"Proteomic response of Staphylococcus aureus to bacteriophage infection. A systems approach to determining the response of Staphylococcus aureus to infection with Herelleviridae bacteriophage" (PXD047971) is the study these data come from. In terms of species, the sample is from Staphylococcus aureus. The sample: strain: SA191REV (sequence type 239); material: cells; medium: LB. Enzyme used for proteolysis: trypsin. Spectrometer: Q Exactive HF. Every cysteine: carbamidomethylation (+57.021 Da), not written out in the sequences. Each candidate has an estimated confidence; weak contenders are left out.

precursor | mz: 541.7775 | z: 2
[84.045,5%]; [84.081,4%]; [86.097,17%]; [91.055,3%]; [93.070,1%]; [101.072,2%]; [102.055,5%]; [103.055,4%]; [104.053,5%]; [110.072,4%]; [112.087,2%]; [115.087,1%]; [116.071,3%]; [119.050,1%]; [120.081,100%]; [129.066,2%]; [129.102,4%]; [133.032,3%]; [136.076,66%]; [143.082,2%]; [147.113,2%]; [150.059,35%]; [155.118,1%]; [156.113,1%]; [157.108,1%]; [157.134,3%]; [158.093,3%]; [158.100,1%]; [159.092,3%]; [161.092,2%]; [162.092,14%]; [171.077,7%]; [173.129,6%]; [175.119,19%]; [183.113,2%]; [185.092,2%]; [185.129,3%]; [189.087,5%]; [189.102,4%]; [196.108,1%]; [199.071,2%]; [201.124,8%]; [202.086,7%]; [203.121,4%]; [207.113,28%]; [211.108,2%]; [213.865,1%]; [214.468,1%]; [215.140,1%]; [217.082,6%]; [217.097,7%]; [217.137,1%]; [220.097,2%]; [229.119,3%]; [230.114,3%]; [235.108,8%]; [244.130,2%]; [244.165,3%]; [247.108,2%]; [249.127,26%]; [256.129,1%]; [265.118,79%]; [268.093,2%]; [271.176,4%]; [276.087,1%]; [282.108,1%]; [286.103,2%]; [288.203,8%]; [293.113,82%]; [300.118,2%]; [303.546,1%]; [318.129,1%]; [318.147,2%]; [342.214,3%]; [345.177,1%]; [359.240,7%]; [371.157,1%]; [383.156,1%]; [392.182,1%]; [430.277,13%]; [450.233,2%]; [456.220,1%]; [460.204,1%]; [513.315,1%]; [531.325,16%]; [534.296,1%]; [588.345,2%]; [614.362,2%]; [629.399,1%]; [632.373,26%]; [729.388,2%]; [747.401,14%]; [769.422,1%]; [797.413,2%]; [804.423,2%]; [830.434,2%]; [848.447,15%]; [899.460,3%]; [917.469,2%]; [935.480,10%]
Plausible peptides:
#1 FSTDTTAALR	0.99
Elemental formula: C46H75N13O17
Theoretical neutral mass: 1081.5404 Da
Intensity explained: 41%
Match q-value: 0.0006
Protein: Uridylate kinase (pyrH, P65935)
Protein positions: 141-150
Measured neutral mass: 1081.540 Da
Specificity: one end was not made by the enzyme
Annotated peaks:
imm. L/I	86.097
imm. R-NH3	112.087
imm. F	120.081
y1-H2O	157.108
y1-NH3	158.093
y1	175.119
a2	207.113
b2-H2O	217.097
b2	235.108
internal TAA	244.130
y2-NH3	271.176
y2	288.203
internal TDT-H2O	300.118
internal TDT	318.129
b3-H2O	318.147
y3-NH3	342.214
internal TTAA	345.177
y3	359.240
y4	430.277
y5-H2O	513.315
y5	531.325
y6-H2O	614.362
y6	632.373
y7-H2O	729.388
y7	747.401
y8-H2O	830.434
y8	848.447
y9-H2O	917.469
y9	935.480